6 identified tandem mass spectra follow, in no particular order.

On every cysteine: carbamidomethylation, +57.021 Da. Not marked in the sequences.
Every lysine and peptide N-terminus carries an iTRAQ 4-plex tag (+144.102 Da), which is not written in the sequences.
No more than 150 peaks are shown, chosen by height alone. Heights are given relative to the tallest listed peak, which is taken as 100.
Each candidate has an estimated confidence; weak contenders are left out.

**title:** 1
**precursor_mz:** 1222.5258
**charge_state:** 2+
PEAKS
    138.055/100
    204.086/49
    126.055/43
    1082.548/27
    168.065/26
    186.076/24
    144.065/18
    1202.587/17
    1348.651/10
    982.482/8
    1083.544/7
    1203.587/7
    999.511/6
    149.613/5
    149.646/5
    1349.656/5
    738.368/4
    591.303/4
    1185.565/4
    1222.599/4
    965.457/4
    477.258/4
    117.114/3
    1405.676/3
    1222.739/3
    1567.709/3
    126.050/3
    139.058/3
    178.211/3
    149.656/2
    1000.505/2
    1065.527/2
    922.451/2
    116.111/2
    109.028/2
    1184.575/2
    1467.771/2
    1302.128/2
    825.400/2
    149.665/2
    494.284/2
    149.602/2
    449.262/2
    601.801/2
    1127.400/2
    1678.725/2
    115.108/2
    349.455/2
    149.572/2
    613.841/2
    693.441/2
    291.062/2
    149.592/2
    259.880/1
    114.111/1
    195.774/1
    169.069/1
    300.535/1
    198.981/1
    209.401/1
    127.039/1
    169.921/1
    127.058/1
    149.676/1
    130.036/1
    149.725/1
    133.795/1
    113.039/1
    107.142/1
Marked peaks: 477.258 b3 | 591.303 b4 | 738.368 b5 | 825.400 b6 | 449.262 a3 | 138.055 HexNAc fragment oxonium | 144.065 HexNAc fragment oxonium | 168.065 HexNAc-2H2O oxonium | 186.076 HexNAc-H2O oxonium | 204.086 HexNAc oxonium | 601.801 Y1^2+ | 999.511 Y0 | 1202.587 Y1 | 1348.651 Y1+Fuc | 1405.676 Y2 | 1567.709 Y3 | 114.111 reporter ion | 115.108 reporter ion | 116.111 reporter ion | 117.114 reporter ion | 139.058 HexNAc fragment oxonium isotope | 169.069 HexNAc-2H2O oxonium isotope | 1203.587 Y1 isotope | 1349.656 Y1+Fuc isotope
Candidate peptides: {"FGQN(+1444.53)FSR": "probable, 90%"}
Species: Mus musculus

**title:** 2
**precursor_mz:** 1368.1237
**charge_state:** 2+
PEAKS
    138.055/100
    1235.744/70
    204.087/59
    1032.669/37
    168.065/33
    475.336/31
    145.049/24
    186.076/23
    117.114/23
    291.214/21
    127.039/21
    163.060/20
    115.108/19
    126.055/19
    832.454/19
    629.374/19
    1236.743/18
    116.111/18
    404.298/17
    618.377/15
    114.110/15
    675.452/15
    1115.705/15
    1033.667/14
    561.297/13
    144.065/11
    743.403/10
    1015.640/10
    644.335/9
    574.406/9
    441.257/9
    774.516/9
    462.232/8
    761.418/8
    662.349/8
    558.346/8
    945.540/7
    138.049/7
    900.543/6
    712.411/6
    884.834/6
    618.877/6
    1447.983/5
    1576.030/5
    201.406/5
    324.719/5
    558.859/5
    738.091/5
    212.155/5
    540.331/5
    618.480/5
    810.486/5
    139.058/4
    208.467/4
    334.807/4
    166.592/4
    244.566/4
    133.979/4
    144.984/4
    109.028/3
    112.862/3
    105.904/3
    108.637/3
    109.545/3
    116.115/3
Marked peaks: 291.214 y1 | 404.298 y2 | 475.336 y3 | 574.406 y4 | 675.452 y5 | 774.516 y6 | 558.346 b4 | 629.374 b5 | 441.257 b3-H2O | 540.331 b4-H2O | 138.055 HexNAc fragment oxonium | 144.065 HexNAc fragment oxonium | 168.065 HexNAc-2H2O oxonium | 186.076 HexNAc-H2O oxonium | 204.087 HexNAc oxonium | 618.377 Y1^2+ | 1032.669 Y0 | 1235.744 Y1 | 114.110 reporter ion | 115.108 reporter ion | 116.111 reporter ion | 116.115 reporter ion | 117.114 reporter ion | 139.058 HexNAc fragment oxonium isotope | 618.877 Y1^2+ isotope | 1033.667 Y0 isotope | 1236.743 Y1 isotope
Candidate peptides: {"N(+1702.58)VTVALK": "probable, 90%"}
Species: Mus musculus

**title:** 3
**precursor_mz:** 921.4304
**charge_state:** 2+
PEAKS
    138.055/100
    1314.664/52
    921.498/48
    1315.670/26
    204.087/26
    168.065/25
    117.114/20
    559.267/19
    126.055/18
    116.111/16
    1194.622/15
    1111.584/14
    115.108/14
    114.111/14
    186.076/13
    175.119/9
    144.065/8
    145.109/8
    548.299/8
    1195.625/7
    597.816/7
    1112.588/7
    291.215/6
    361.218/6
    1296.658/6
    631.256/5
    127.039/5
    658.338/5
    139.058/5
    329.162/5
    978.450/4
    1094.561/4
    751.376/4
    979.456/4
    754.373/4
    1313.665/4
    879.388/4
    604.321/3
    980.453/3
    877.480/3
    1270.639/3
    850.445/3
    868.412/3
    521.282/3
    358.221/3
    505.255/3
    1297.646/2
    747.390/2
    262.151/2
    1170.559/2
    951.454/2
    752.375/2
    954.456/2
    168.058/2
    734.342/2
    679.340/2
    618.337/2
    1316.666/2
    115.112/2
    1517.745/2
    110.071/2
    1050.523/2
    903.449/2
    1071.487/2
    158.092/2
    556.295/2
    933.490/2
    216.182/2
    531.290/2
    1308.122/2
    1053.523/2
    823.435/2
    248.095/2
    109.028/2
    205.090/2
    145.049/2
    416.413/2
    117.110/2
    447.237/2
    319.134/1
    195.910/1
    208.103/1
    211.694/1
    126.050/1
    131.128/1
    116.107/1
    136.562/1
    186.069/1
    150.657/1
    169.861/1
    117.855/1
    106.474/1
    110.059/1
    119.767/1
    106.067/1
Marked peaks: 175.119 y1 | 262.151 y2 | 361.218 y3 | 754.373 y6 | 868.412 y7 | 358.221 b2 | 521.282 b3 | 751.376 b5 | 850.445 b6 | 158.092 y1-NH3 | 604.321 b4-H2O | 734.342 b5-NH3 | 216.182 a1 | 138.055 HexNAc fragment oxonium | 144.065 HexNAc fragment oxonium | 168.065 HexNAc-2H2O oxonium | 186.076 HexNAc-H2O oxonium | 204.087 HexNAc oxonium | 556.295 Y0^2+ | 1111.584 Y0 | 1314.664 Y1 | 1517.745 Y2 | 145.109 intact tag | 114.111 reporter ion | 115.108 reporter ion | 115.112 reporter ion | 116.107 reporter ion | 116.111 reporter ion | 117.110 reporter ion | 117.114 reporter ion | 139.058 HexNAc fragment oxonium isotope | 205.090 HexNAc oxonium isotope | 752.375 b5 isotope | 1112.588 Y0 isotope | 1315.670 Y1 isotope | 1316.666 Y1 2nd isotope
Candidate peptides: {"VN(+730.26)YTEVSR": "probable, 90%"}
Species: Mus musculus

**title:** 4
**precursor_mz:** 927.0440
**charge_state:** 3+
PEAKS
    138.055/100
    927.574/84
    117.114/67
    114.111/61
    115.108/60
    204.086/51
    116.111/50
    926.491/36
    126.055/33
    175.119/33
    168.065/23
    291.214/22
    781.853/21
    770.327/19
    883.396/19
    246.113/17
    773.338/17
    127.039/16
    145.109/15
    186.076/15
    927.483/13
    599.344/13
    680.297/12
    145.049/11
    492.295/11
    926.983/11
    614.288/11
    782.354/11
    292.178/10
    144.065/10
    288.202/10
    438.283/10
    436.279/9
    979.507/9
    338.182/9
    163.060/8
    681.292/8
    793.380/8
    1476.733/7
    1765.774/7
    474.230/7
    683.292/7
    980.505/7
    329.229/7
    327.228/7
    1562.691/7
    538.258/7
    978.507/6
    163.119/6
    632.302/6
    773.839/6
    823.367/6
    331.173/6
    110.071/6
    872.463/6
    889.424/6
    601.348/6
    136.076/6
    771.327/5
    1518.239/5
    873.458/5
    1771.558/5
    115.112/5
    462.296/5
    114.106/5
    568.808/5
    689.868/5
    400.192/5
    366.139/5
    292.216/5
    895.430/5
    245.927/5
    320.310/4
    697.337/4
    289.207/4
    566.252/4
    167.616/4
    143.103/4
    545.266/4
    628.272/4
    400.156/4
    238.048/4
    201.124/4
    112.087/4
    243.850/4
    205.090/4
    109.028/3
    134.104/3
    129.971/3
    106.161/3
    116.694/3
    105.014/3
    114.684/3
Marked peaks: 175.119 y1 | 683.292 y5 | 770.327 y6 | 292.178 b1 | 566.252 b3 | 680.297 b4 | 793.380 b5 | 538.258 a3 | 138.055 HexNAc fragment oxonium | 144.065 HexNAc fragment oxonium | 168.065 HexNAc-2H2O oxonium | 186.076 HexNAc-H2O oxonium | 204.086 HexNAc oxonium | 366.139 HexHexNAc oxonium | 781.853 Y0^2+ | 1562.691 Y0 | 1765.774 Y1 | 201.124 IS internal | 112.087 immonium R-NH3 | 145.109 intact tag | 114.106 reporter ion | 114.111 reporter ion | 115.108 reporter ion | 115.112 reporter ion | 116.111 reporter ion | 117.114 reporter ion | 205.090 HexNAc oxonium isotope | 771.327 y6 isotope | 782.354 Y0^2+ isotope
Candidate peptides: {"FNCN(+1216.42)ISSCNFR": "probable, 90%"}

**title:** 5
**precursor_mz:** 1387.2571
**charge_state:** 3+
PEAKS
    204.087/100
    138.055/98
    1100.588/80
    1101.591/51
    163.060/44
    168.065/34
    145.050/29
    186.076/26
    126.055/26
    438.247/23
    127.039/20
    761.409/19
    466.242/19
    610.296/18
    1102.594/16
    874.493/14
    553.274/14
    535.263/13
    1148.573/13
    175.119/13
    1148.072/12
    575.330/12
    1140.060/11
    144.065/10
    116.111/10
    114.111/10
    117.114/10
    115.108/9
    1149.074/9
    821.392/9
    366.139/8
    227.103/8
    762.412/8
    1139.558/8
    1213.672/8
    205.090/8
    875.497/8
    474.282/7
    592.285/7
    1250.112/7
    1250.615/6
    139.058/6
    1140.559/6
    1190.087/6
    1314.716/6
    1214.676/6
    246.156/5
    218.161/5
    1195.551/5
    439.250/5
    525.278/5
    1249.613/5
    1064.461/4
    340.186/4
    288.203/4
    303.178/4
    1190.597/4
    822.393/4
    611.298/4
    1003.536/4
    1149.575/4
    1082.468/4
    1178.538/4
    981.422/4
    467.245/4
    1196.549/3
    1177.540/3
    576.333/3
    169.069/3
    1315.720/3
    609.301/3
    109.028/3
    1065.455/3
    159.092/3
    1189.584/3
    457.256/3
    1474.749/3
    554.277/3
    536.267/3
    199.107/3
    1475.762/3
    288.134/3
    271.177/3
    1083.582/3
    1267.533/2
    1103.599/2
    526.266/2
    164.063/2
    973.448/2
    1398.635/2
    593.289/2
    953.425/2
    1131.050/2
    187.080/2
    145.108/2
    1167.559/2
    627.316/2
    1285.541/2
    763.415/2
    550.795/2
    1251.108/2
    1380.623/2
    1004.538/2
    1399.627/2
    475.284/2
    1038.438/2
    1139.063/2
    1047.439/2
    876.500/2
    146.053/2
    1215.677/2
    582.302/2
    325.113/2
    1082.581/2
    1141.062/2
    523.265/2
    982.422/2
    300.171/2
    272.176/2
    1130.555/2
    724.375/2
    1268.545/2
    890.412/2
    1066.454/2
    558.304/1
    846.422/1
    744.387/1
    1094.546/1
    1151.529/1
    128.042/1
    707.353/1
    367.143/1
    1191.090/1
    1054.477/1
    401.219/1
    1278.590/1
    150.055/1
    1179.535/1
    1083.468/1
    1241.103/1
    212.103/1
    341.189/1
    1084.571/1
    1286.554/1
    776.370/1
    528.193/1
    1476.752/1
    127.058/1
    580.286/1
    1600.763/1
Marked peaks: 175.119 y1 | 288.203 y2 | 474.282 y3 | 575.330 y4 | 761.409 y5 | 874.493 y6 | 1003.536 y7 | 1100.588 y8 | 550.795 y8^2+ | 1213.672 y9 | 1314.716 y10 | 1474.749 y11 | 246.156 b1 | 303.178 b2 | 466.242 b3 | 553.274 b4 | 610.296 b5 | 707.353 b6 | 821.392 b7 | 981.422 b8 | 1082.468 b9 | 1195.551 b10 | 271.177 y2-NH3 | 457.256 y3-NH3 | 558.304 y4-NH3 | 744.387 y5-NH3 | 1082.581 y8-H2O | 535.263 b4-H2O | 592.285 b5-H2O | 1064.461 b9-H2O | 1177.540 b10-H2O | 218.161 a1 | 438.247 a3 | 525.278 a4 | 582.302 a5 | 953.425 a8 | 1054.477 a9 | 1167.559 a10 | 138.055 HexNAc fragment oxonium | 144.065 HexNAc fragment oxonium | 168.065 HexNAc-2H2O oxonium | 186.076 HexNAc-H2O oxonium | 204.087 HexNAc oxonium | 366.139 HexHexNAc oxonium | 528.193 Hex2HexNAc oxonium | 1148.072 Y0^2+ | 1249.613 Y1^2+ | 199.107 PE-CO internal | 212.103 PN internal | 227.103 PE internal | 272.176 IW-CO internal | 288.134 WT internal | 300.171 IW internal | 340.186 IPE internal | 401.219 IWT internal | 526.266 PEIW internal | 627.316 PEIWT internal | 159.092 immonium W | 145.108 intact tag | 114.111 reporter ion | 115.108 reporter ion | 116.111 reporter ion | 117.114 reporter ion | 139.058 HexNAc fragment oxonium isotope | 169.069 HexNAc-2H2O oxonium isotope | 187.080 HexNAc-H2O oxonium isotope | 205.090 HexNAc oxonium isotope | 341.189 IPE internal isotope | 367.143 HexHexNAc oxonium isotope | 439.250 a3 isotope | 467.245 b3 isotope | 475.284 y3 isotope | 536.267 b4-H2O isotope | 554.277 b4 isotope | 576.333 y4 isotope | 593.289 b5-H2O isotope | 611.298 b5 isotope | 762.412 y5 isotope | 763.415 y5 2nd isotope | 822.393 b7 isotope | 875.497 y6 isotope | 876.500 y6 2nd isotope | 982.422 b8 isotope | 1004.538 y7 isotope | 1065.455 b9-H2O isotope | 1066.454 b9-H2O 2nd isotope | 1083.468 b9 isotope | 1101.591 y8 isotope | 1102.594 y8 2nd isotope | 1103.599 y8 3rd isotope | 1148.573 Y0^2+ isotope | 1149.074 Y0^2+ 2nd isotope | 1149.575 Y0^2+ 3rd isotope | 1178.538 b10-H2O isotope | 1179.535 b10-H2O 2nd isotope | 1196.549 b10 isotope | 1214.676 y9 isotope | 1215.677 y9 2nd isotope | 1250.112 Y1^2+ isotope | 1250.615 Y1^2+ 2nd isotope | 1251.108 Y1^2+ 3rd isotope | 1315.720 y10 isotope | 1475.762 y11 isotope
Candidate peptides: {"TGYSGPN(+1864.63)CTIPEIWTWLR": "probable, 90%"}
Species: Mus musculus

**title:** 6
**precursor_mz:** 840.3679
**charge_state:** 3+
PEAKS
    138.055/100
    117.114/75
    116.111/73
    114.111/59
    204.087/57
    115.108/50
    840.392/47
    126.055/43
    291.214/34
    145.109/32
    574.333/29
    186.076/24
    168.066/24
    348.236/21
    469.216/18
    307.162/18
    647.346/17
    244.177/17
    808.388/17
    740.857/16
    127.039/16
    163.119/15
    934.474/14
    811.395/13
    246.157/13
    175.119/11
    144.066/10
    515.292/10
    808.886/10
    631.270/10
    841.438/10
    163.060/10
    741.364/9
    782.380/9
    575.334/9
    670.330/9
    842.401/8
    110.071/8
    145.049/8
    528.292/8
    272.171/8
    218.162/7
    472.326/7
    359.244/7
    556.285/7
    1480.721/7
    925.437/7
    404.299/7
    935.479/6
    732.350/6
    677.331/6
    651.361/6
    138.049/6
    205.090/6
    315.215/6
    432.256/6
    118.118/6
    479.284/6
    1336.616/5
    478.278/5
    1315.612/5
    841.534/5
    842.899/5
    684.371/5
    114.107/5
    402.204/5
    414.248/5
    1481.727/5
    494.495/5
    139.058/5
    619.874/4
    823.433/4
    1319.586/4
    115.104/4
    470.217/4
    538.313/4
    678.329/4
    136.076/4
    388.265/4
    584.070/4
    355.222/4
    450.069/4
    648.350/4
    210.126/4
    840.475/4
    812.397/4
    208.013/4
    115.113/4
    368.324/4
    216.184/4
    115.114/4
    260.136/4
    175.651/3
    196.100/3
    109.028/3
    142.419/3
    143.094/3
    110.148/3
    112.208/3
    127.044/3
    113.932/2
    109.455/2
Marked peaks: 291.214 y1 | 404.299 y2 | 651.361 y4 | 811.395 y5 | 925.437 y6 | 246.157 b1 | 556.285 b3 | 670.330 b4 | 218.162 a1 | 528.292 a3 | 138.055 HexNAc fragment oxonium | 144.066 HexNAc fragment oxonium | 168.066 HexNAc-2H2O oxonium | 186.076 HexNAc-H2O oxonium | 204.087 HexNAc oxonium | 740.857 Y0^2+ | 842.401 Y1^2+ | 1480.721 Y0 | 136.076 immonium Y | 145.109 intact tag | 114.107 reporter ion | 114.111 reporter ion | 115.104 reporter ion | 115.108 reporter ion | 115.113 reporter ion | 115.114 reporter ion | 116.111 reporter ion | 117.114 reporter ion | 118.118 reporter ion isotope | 139.058 HexNAc fragment oxonium isotope | 205.090 HexNAc oxonium isotope | 741.364 Y0^2+ isotope | 812.397 y5 isotope | 842.899 Y1^2+ isotope | 1481.727 Y0 isotope
Candidate peptides: {"TFYNCSCIK, glycosylated (about 1038 Da of glycan, composition uncertain)": "probable, 90%"}

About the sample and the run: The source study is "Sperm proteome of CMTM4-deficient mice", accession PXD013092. The material is from Mus musculus. Experimental condition: material: sperm; itraq mix: Cmtm4 knockout and wild type. The protein sample was treated with trypsin for digestion. For these measurements the instrument was Q Exactive.